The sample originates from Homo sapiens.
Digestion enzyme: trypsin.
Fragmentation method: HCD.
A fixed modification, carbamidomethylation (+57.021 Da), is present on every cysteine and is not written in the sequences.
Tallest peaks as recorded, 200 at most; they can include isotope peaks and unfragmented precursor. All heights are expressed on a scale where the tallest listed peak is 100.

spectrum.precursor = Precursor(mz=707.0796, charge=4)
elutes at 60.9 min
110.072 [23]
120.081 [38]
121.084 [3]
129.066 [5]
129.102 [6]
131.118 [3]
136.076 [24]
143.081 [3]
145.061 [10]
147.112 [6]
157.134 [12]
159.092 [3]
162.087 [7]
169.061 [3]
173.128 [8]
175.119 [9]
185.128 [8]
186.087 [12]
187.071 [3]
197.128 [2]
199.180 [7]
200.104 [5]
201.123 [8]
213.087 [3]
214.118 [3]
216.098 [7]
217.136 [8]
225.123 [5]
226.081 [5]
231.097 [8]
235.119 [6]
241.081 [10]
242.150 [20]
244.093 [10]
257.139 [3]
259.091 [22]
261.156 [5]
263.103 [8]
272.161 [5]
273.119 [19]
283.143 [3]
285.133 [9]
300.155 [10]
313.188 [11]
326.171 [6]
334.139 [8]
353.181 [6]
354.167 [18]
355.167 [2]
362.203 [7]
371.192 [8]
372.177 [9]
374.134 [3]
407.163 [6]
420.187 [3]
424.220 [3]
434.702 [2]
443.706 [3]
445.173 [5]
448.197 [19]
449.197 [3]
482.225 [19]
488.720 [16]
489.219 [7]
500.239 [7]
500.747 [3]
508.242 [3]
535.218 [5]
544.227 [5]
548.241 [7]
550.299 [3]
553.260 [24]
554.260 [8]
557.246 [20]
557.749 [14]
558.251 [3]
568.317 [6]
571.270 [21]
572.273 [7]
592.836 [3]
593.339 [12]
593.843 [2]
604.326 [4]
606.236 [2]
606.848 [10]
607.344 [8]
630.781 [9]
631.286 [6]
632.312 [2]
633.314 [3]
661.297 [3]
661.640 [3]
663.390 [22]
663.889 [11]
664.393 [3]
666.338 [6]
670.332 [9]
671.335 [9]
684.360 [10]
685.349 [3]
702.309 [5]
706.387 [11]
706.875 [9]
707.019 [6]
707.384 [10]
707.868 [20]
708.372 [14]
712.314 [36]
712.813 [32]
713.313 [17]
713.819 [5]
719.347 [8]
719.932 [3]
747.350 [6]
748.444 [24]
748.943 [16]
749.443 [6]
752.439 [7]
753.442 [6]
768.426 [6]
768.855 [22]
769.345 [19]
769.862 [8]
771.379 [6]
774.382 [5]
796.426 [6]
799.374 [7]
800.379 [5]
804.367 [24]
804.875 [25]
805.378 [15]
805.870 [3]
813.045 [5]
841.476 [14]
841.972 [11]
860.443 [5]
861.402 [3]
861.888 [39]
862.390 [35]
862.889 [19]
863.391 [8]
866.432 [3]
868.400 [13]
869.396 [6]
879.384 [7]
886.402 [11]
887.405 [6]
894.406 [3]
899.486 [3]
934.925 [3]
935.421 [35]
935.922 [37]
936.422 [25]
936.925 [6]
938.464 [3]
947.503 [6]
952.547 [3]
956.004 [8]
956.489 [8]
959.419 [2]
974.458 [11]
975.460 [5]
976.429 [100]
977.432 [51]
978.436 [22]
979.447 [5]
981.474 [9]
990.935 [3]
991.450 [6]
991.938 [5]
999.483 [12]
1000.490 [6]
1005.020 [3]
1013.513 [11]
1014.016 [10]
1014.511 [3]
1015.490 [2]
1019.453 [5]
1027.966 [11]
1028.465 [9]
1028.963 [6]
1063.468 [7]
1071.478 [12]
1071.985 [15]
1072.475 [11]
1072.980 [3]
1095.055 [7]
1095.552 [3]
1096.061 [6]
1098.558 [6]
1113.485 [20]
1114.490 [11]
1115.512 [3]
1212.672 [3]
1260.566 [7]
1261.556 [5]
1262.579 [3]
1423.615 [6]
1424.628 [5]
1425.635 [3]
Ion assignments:
407.163 y3
544.227 y4
879.384 y7
976.429 y8
488.720 y8^2
1113.485 y9
557.246 y9^2
1260.566 y10
630.781 y10^2
1423.615 y11
712.314 y11^2
768.855 y12^2
804.367 y13^2
861.888 y14^2
935.421 y15^2
1027.966 y17^2
1071.478 y18^2
259.091 b2
372.177 b3
500.239 b4
571.270 b5
684.360 b6
771.379 b7
959.419 y8-NH3
548.241 y9-H2O^2
990.935 y16-NH3^2
1019.453 y17-NH3^2
241.081 b2-H2O
354.167 b3-H2O
482.225 b4-H2O
553.260 b5-H2O
666.338 b6-H2O
938.464 b9-H2O
231.097 a2
145.061 internal SG
157.134 internal AL-CO
173.128 internal LS-CO
185.128 internal AL
186.087 internal GQ
187.071 internal DA
200.104 internal QA
201.123 internal LS
235.119 internal HP
242.150 internal LQ
257.139 internal FH-CO
263.103 internal FD
272.161 internal ALS
273.119 internal SGQ
285.133 internal FH
300.155 internal DAI
313.188 internal LQA
334.139 internal FDA
353.181 internal ELQ-H2O
371.192 internal ELQ
420.187 internal SGQF
424.220 internal IYF
448.197 internal YFH
110.072 imm. H
120.081 imm. F
136.076 imm. Y
121.084 imm. F 13C
355.167 b3-H2O 13C
449.197 internal YFH 13C
489.219 y8^2 13C
554.260 b5-H2O 13C
557.749 y9^2 13C
558.251 y9^2 13C2
572.273 b5 13C
631.286 y10^2 13C
712.813 y11^2 13C
713.313 y11^2 13C2
713.819 y11^2 13C3
804.875 y13^2 13C
805.378 y13^2 13C2
862.390 y14^2 13C
862.889 y14^2 13C2
863.391 y14^2 13C3
935.922 y15^2 13C
936.422 y15^2 13C2
936.925 y15^2 13C3
977.432 y8 13C
978.436 y8 13C2
979.447 y8 13C3
1028.465 y17^2 13C
1028.963 y17^2 13C2
1071.985 y18^2 13C
1114.490 y9 13C
1424.628 y11 13C
1425.635 y11 13C2
What it could be:
#1 EELQALSGQFDAIYFHPSTFHCAR(+0.98): 0.99
Modified residues: citrullination on R24
Monoisotopic mass: 2824.2915 Da
Mass error: -0.8 ppm
Explained intensity: 63%
Bond coverage: 17 of 23
From protein: Polyamine deacetylase HDAC10 (HDAC10, Q969S8)
Residues the ladder does not order: G8-Q9, S18-F20, C22-R24